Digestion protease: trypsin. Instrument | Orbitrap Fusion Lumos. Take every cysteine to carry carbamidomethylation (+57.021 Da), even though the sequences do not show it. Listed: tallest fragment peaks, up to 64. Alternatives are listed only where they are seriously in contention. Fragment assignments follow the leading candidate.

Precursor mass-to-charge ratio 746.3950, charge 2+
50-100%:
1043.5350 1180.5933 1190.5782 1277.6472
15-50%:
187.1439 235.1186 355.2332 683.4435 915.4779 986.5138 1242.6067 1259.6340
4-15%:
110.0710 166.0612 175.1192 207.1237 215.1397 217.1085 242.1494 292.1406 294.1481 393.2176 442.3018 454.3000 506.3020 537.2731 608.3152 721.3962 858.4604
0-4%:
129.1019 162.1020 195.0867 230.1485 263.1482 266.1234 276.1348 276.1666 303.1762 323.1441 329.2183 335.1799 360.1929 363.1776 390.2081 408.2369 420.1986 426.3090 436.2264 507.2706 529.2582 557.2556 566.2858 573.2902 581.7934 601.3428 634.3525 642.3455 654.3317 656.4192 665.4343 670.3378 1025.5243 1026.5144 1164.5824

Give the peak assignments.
{"175.12": "y1 +R", "303.18": "y2 +Q", "390.21": "y3 +S", "537.27": "y4 +F", "608.32": "y5 +A", "721.40": "y6 +L", "858.46": "y7 +H", "915.48": "y8 +G", "986.51": "y9 +A", "1043.54": "y10 +G", "1180.59": "y11 +H", "1277.65": "y12 +P", "215.14": "b2 +TL", "1025.52": "y10-18", "1026.51": "y10-17", "581.79": "y11-18^2+", "1259.63": "y12-18", "187.14": "a2", "195.09": "int HG", "207.12": "int PH-28", "235.12": "int PH", "266.12": "int HGA", "292.14": "int PHG", "323.14": "int HGAG", "363.18": "int PHGA", "420.20": "int PHGAG", "557.26": "int PHGAGH", "110.07": "imm. H"}

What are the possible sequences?
TLPHGAGHLAFSQR, 0.99

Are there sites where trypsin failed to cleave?
There are none.